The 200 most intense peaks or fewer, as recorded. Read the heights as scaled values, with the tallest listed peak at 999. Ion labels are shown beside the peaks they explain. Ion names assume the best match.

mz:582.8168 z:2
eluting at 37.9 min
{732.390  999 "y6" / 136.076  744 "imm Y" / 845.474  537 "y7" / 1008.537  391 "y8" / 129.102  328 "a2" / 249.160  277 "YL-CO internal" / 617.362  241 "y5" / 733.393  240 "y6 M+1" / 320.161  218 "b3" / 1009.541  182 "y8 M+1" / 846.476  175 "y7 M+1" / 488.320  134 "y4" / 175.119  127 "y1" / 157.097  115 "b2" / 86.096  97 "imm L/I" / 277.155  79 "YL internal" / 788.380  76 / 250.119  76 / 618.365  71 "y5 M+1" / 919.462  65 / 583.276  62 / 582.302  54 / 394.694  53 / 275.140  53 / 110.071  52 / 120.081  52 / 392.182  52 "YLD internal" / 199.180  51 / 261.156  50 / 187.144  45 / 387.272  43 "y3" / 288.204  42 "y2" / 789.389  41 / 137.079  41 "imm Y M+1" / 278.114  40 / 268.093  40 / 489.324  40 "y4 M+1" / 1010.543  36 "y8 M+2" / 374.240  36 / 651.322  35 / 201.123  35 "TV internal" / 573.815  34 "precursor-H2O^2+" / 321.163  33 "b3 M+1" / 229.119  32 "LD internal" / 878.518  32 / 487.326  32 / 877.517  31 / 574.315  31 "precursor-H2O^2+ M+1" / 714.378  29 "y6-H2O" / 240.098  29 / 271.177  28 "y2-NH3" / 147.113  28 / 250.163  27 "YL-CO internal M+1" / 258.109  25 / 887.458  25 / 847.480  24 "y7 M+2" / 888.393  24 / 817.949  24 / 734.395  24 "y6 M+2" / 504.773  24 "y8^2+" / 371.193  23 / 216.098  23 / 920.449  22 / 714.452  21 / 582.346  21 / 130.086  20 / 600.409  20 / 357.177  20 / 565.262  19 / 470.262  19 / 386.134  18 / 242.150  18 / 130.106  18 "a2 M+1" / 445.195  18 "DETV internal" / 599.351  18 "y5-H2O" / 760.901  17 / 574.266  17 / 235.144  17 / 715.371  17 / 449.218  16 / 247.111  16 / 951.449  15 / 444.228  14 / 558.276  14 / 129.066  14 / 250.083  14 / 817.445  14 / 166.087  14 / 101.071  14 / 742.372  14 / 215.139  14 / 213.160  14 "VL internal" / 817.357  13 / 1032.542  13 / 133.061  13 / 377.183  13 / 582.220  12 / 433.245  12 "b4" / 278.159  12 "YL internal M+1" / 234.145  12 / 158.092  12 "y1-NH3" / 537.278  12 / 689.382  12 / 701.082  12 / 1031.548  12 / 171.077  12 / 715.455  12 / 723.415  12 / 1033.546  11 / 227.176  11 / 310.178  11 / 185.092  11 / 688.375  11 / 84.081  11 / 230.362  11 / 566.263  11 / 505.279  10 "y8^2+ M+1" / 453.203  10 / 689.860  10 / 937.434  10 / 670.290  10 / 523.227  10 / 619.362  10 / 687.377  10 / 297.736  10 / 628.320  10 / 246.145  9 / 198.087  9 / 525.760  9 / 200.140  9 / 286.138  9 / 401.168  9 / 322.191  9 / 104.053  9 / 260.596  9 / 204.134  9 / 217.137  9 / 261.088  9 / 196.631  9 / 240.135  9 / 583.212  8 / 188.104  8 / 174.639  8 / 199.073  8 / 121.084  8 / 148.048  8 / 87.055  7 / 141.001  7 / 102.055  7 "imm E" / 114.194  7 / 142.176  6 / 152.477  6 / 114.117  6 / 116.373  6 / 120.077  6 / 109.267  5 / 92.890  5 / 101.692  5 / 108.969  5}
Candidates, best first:
1. GVYLDETVLR	very high
Formula: C52H85N13O17; Theoretical neutral mass: 1163.6186 Da; Precursor error: +0.4 ppm; Matched intensity: 72%; Stretches of unproven order: G1-V2

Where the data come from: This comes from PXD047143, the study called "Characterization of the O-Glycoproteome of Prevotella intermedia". Organism(s): Prevotella intermedia ATCC 25611 = DSM 20706. Digestion protease: trypsin. The mass spectrometer used for acquisition was Orbitrap Fusion Lumos.